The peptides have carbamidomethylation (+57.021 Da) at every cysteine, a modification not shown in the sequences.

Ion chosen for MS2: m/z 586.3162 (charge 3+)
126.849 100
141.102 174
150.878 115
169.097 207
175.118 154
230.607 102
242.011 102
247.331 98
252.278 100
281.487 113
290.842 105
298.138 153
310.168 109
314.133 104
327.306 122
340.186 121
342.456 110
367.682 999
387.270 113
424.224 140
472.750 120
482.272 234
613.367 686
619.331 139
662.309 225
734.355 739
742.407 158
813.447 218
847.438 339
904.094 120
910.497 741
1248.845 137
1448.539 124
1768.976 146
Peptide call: RPLDHDLPAEPELVR
Probability: 0.99
Modified residues: none | Theoretical neutral mass: 1755.9268 Da | Precursor mass error: -0.0 ppm | Explained intensity: 74% | Taxon: Sparus aurata
Fragment annotation:
internal PA-28 141.102
internal PA 169.097
y1 175.118
internal PAE 298.138
b5^2+ 310.168
internal PEL 340.186
b6^2+ 367.682
y3 387.270
b7^2+ 424.224
b8^2+ 472.750
b4 482.272
y5 613.367
b5 619.331
b6 734.355
y6 742.407
y7 813.447
b7 847.438
y8 910.497

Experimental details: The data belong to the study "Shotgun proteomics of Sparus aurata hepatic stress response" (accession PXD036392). Taxonomy: Sparus aurata. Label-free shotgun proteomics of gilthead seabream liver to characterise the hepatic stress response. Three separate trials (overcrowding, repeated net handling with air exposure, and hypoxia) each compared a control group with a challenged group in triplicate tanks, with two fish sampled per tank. The sample: material: liver; trial: net handling; time: 45 days. Enzymatic digestion was performed using trypsin. Run on Q Exactive.